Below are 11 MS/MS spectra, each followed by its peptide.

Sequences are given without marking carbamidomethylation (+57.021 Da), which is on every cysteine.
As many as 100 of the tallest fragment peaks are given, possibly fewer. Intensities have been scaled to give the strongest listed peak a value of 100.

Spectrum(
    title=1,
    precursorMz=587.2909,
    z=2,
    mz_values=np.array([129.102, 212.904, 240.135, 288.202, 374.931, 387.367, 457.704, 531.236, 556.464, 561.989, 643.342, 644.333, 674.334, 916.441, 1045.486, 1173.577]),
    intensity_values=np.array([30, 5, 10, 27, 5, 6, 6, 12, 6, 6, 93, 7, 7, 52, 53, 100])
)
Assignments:
- 240.14: b(2)-H2O
- 288.20: y(2)
- 531.24: b(5)
- 643.34: y(5)
- 916.44: y(8)
- 1045.49: y(9)
- 1173.58: prec
Candidate sequences:
- KESADPEEIR, 0.90
Modified residues: none
Monoisotopic mass: 1172.5673 Da
Share of listed intensity explained: 82%
Taxon: Trichoplusia ni
Precursor neutral mass: 1172.567 Da

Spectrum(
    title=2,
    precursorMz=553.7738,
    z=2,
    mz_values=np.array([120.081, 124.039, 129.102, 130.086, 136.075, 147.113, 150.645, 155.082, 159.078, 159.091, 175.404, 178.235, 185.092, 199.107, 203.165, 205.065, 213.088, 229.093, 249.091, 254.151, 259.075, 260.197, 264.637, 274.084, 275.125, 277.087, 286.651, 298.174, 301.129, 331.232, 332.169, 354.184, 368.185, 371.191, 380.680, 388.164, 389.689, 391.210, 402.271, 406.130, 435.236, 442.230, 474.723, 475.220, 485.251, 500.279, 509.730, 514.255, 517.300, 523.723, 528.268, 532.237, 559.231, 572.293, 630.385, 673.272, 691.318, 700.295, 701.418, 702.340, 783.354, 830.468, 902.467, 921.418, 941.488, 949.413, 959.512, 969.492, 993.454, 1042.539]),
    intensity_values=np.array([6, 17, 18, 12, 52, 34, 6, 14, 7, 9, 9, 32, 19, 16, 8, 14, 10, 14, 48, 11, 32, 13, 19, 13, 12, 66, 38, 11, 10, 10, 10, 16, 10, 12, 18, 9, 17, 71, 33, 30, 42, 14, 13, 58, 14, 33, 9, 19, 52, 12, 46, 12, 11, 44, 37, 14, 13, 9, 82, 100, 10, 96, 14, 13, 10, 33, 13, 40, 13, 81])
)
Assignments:
- 129.10: y(1)-H2O
- 130.09: y(1)-NH3
- 147.11: y(1)
- 213.09: b(2)-CH4SO
- 249.09: a(2)
- 259.08: b(2)-H2O
- 260.20: y(2)
- 277.09: b(2)
- 331.23: y(3)
- 371.19: AIDA internal
- 402.27: y(4)
- 406.13: b(3)
- 500.28: y(5)-NH3
- 517.30: y(5)
- 630.39: y(6)
- 701.42: y(7)
- 783.35: b(8)-CH4SO
- 830.47: y(8)
- 941.49: y(9)-H2O
- 959.51: y(9)
Candidate sequences:
- M(ox)EEAIDAAIK, 0.99
Modified residues: oxidation on M1
Monoisotopic mass: 1105.5325 Da
Share of listed intensity explained: 37%
Precursor neutral mass: 1105.533 Da

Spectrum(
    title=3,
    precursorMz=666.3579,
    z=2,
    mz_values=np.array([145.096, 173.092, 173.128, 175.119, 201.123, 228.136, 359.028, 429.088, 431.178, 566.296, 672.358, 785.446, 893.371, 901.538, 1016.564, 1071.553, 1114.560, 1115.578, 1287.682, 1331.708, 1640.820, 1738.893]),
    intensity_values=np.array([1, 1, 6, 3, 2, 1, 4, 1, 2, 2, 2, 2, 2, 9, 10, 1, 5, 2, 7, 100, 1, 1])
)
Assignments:
- 173.13: a(2)
- 175.12: y(1)
- 201.12: b(2)
- 431.18: b(4)
- 566.30: y(9)++
- 672.36: y(5)-NH3
- 785.45: y(6)-NH3
- 901.54: y(7)
- 1016.56: y(8)
- 1114.56: y(9)-NH3
- 1331.71: prec
Candidate sequences:
- TVDDVINRFPR, 0.90
Modified residues: none
Monoisotopic mass: 1330.6993 Da
Share of listed intensity explained: 86%
Taxon: Trichoplusia ni
Precursor neutral mass: 1330.701 Da

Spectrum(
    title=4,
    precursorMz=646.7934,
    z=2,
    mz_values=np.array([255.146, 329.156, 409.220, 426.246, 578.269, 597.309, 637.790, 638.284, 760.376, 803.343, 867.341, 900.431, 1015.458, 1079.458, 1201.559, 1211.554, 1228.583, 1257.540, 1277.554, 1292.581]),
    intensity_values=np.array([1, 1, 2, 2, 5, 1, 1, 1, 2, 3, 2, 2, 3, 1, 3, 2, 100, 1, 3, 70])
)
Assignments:
- 255.15: y(2)-NH3
- 329.16: b(3)
- 409.22: y(4)-NH3
- 426.25: y(4)
- 597.31: y(6)
- 637.79: prec-H2O++
- 638.28: prec-NH3++
- 760.38: y(7)
- 803.34: b(8)-CH4SO
- 867.34: b(8)
- 900.43: y(9)-CH4SO
- 1015.46: y(10)-CH4SO
- 1079.46: y(10)
- 1292.58: prec
Candidate sequences:
- GRDGM(ox)YGNPGPR, 0.90
Modified residues: oxidation on M5
Monoisotopic mass: 1291.5728 Da
Share of listed intensity explained: 45%
Taxon: Trichoplusia ni
Precursor neutral mass: 1291.572 Da

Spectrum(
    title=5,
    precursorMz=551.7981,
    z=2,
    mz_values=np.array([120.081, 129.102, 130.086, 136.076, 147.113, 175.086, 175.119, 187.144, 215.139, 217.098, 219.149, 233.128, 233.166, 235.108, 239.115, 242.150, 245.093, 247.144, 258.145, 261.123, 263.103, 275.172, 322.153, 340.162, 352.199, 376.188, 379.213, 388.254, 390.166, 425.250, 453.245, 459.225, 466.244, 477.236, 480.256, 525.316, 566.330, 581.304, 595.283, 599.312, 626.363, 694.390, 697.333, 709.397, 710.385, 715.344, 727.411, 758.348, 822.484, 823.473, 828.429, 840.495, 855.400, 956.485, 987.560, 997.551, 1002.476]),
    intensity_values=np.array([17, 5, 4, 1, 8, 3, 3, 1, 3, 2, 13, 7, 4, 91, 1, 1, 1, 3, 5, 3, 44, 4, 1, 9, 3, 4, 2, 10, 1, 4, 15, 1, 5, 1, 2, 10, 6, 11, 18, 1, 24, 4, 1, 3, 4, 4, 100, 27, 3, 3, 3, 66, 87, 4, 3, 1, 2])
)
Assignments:
- 120.08: Imm-F
- 129.10: y(1)-H2O
- 130.09: y(1)-NH3
- 147.11: y(1)
- 187.14: IT-CO internal
- 215.14: IT internal
- 235.11: a(2)
- 239.12: TH internal
- 242.15: LQ internal
- 245.09: b(2)-H2O
- 258.15: y(2)-NH3
- 263.10: b(2)
- 275.17: y(2)
- 322.15: TTH-H2O internal
- 340.16: TTH internal
- 352.20: THL internal
- 376.19: b(3)
- 379.21: HLQ internal
- 388.25: y(3)
- 453.25: ITTH internal
- 459.23: b(4)-H2O
- 477.24: b(4)
- 480.26: THLQ internal
- 525.32: y(4)
- 626.36: y(5)
- 697.33: b(6)-H2O
- 709.40: y(6)-H2O
- 710.39: y(6)-NH3
- 715.34: b(6)
- 727.41: y(6)
- 822.48: y(7)-H2O
- 823.47: y(7)-NH3
- 828.43: b(7)
- 840.50: y(7)
- 956.49: b(8)
- 987.56: y(8)
Candidate sequences:
- DFITTHLQK, 0.99
Modified residues: none
Monoisotopic mass: 1101.5819 Da
Share of listed intensity explained: 69%
Precursor neutral mass: 1101.582 Da

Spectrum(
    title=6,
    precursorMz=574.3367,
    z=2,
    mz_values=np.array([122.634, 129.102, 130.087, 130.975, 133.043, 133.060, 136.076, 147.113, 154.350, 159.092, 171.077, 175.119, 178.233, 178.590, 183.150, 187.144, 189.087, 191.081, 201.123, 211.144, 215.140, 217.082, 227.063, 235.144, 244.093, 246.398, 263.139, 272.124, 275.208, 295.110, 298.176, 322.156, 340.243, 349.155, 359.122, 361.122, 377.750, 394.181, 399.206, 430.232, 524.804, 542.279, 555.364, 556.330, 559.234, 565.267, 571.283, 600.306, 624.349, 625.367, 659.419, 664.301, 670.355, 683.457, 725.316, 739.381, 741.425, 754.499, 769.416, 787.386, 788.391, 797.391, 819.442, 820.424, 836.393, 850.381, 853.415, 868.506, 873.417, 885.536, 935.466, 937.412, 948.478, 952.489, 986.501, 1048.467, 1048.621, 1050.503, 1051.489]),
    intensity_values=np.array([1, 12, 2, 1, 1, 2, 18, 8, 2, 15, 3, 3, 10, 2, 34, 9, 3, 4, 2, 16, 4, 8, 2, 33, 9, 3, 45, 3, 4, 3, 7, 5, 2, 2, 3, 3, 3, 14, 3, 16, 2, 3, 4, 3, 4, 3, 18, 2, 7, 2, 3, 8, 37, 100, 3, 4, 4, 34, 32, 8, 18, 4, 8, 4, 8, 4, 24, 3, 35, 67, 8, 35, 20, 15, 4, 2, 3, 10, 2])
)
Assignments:
- 129.10: y(1)-H2O
- 130.09: y(1)-NH3
- 136.08: Imm-Y
- 147.11: y(1)
- 235.14: a(2)
- 263.14: b(2)
- 377.75: y(7)++
- 394.18: b(3)
- 399.21: MAPV internal
- 524.80: y(9)++
- 683.46: y(6)
- 754.50: y(7)
- 868.51: y(8)-NH3
- 885.54: y(8)
Candidate sequences:
- VYMAPVALRK, 0.95
Modified residues: none
Monoisotopic mass: 1146.6583 Da
Share of listed intensity explained: 39%
Taxon: Trichoplusia ni
Precursor neutral mass: 1146.659 Da

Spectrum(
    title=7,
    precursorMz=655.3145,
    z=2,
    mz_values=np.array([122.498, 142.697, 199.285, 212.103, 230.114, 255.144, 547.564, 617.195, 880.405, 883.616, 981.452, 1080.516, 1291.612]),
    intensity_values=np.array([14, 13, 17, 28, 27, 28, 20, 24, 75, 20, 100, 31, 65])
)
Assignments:
- 212.10: b(2)-H2O
- 230.11: b(2)
- 880.41: y(8)
- 981.45: y(9)
- 1080.52: y(10)
Candidate sequences:
- QTVTSSGMFSHK, 0.90
Modified residues: none
Monoisotopic mass: 1308.6132 Da
Share of listed intensity explained: 56%
Precursor neutral mass: 1308.614 Da

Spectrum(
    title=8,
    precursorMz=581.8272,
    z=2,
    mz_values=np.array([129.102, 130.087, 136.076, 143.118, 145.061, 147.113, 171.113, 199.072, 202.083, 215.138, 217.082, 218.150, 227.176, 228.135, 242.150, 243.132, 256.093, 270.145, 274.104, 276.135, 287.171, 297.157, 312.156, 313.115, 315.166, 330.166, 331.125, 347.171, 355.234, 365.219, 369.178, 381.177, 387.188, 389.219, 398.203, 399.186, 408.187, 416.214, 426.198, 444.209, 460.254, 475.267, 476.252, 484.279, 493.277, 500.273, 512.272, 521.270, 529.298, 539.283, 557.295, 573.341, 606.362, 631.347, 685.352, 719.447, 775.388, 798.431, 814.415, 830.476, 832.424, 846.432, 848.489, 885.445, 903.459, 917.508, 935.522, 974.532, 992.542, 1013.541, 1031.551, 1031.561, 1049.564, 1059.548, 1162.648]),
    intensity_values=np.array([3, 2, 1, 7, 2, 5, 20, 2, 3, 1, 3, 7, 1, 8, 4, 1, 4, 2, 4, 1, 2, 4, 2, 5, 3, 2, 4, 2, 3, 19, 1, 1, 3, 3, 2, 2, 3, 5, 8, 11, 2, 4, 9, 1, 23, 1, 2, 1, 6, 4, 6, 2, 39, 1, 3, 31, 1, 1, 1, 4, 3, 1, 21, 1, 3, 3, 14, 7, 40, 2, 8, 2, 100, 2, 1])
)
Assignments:
- 129.10: y(1)-H2O
- 130.09: y(1)-NH3
- 143.12: a(2)
- 145.06: GS internal
- 147.11: y(1)
- 171.11: b(2)
- 199.07: SE-H2O internal
- 202.08: GGS internal
- 217.08: SE internal
- 218.15: y(2)
- 227.18: II internal
- 228.14: b(3)
- 242.15: IQ internal
- 256.09: GSE-H2O internal
- 274.10: GSE internal
- 276.14: QF internal
- 287.17: a(4)
- 297.16: b(4)-H2O
- 312.16: SEI-H2O internal
- 315.17: b(4)
- 330.17: SEI internal
- 331.13: GGSE internal
- 347.17: QFA internal
- 355.23: IIQ internal
- 365.22: y(3)
- 387.19: GSEI internal
- 389.22: IQF internal
- 416.21: a(5)
- 426.20: b(5)-H2O
- 444.21: b(5)
- 460.25: IQFA internal
- 475.27: y(4)-H2O
- 476.25: y(4)-NH3
- 484.28: EIIQ internal
- 493.28: y(4)
- 529.30: a(6)
- 539.28: b(6)-H2O
- 557.30: b(6)
- 606.36: y(5)
- 719.45: y(6)
- 798.43: b(8)
- 830.48: y(7)-H2O
- 848.49: y(7)
- 917.51: y(8)-H2O
- 935.52: y(8)
- 974.53: y(9)-H2O
- 992.54: y(9)
- 1031.55: y(10)-H2O
- 1049.56: y(10)
- 1162.65: prec
Candidate sequences:
- LGGSEIIQFAK, 0.99
Modified residues: none
Monoisotopic mass: 1161.6394 Da
Share of listed intensity explained: 91%
Precursor neutral mass: 1161.640 Da

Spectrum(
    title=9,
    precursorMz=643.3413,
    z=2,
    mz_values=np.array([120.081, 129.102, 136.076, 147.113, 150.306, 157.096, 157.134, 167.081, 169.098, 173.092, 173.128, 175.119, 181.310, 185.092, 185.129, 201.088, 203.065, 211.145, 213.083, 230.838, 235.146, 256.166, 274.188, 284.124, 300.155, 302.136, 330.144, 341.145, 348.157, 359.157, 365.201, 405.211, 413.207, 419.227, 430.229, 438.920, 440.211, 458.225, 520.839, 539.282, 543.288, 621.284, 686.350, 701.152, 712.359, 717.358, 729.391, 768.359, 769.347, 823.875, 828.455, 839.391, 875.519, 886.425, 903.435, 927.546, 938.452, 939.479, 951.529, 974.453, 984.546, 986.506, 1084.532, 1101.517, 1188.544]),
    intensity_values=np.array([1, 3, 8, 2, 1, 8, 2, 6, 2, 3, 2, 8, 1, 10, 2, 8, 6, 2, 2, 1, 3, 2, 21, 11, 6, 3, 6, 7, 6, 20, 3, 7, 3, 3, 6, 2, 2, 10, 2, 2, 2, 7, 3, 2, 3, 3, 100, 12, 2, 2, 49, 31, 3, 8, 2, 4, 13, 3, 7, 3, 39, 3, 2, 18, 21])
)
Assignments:
- 129.10: VG-CO internal
- 157.10: VG internal
- 167.08: PS-H2O internal
- 175.12: y(1)
- 185.09: PS internal
- 203.07: b(2)
- 256.17: VGV internal
- 274.19: y(2)
- 284.12: b(3)-H2O
- 302.14: b(3)
- 341.15: b(4)-H2O
- 359.16: b(4)
- 365.20: y(7)++
- 430.23: a(5)
- 440.21: b(5)-H2O
- 458.23: b(5)
- 539.28: b(6)-H2O
- 712.36: y(7)-NH3
- 729.39: y(7)
- 828.46: y(8)
- 984.55: y(10)
Candidate sequences:
- DSVGVVPSVGDVR, 0.99
Modified residues: none
Monoisotopic mass: 1284.6674 Da
Share of listed intensity explained: 59%
Taxon: Trichoplusia ni
Precursor neutral mass: 1284.668 Da

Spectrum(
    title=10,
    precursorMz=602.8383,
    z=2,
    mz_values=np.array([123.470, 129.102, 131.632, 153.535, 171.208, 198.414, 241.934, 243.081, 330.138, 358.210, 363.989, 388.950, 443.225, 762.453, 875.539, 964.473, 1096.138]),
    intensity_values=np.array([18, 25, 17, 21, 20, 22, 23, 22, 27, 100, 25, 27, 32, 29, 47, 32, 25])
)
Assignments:
- 129.10: y(1)-H2O
- 330.14: b(3)
- 358.21: y(3)
- 443.23: b(4)
- 762.45: y(6)
- 875.54: y(7)
Candidate sequences:
- NSQLLYKPNK, 0.90
Modified residues: none
Monoisotopic mass: 1203.6612 Da
Share of listed intensity explained: 51%
Precursor neutral mass: 1203.662 Da

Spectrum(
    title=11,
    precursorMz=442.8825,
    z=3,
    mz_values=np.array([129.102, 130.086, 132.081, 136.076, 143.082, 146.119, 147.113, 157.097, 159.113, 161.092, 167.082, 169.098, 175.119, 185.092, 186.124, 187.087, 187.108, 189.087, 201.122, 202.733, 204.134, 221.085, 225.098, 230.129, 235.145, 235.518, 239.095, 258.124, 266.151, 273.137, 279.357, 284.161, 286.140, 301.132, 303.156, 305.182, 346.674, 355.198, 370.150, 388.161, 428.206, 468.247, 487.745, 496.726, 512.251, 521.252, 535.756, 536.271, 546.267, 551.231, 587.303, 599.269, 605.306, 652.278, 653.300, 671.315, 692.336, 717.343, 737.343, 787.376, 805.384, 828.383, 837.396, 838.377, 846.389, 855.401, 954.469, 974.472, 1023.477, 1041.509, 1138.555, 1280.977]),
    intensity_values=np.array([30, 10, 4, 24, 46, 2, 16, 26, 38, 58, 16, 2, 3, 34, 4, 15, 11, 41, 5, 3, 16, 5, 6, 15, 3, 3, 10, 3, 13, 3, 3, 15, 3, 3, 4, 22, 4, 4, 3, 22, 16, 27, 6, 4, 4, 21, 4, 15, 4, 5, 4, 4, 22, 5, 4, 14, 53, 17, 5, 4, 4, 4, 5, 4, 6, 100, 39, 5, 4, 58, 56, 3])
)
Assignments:
- 129.10: y(1)-H2O
- 130.09: y(1)-NH3
- 136.08: Imm-Y
- 147.11: y(1)
- 157.10: PS-CO internal
- 161.09: a(2)
- 167.08: PS-H2O internal
- 185.09: PS internal
- 186.12: y(2)-H2O
- 187.11: y(2)-NH3
- 189.09: b(2)
- 204.13: y(2)
- 225.10: SH internal
- 266.15: PSV-H2O internal
- 273.14: HY-CO internal
- 284.16: PSV internal
- 286.14: b(3)
- 301.13: HY internal
- 303.16: y(5)++
- 305.18: y(3)
- 346.67: y(6)++
- 370.15: YSH-H2O internal
- 388.16: YSH internal
- 428.21: y(7)++
- 468.25: y(4)
- 512.25: y(9)-H2O++
- 521.25: y(9)++
- 605.31: y(5)
- 671.32: PSVYSH internal
- 692.34: y(6)
- 837.40: y(7)-H2O
- 838.38: y(7)-NH3
- 855.40: y(7)
- 954.47: y(8)
- 1041.51: y(9)
- 1138.56: y(10)
Candidate sequences:
- STPSVYSHYTGK, 0.99
Modified residues: none
Monoisotopic mass: 1325.6252 Da
Share of listed intensity explained: 75%
Precursor neutral mass: 1325.626 Da

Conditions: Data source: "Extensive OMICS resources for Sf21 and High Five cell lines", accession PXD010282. Species listed for the study: Spodoptera frugiperda and Trichoplusia ni. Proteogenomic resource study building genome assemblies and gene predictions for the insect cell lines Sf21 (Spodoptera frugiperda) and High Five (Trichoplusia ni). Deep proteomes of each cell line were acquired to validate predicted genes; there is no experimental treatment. Proteins were digested with trypsin. Where isotope peaks gave a fragment's charge, it was converted to its singly charged m/z.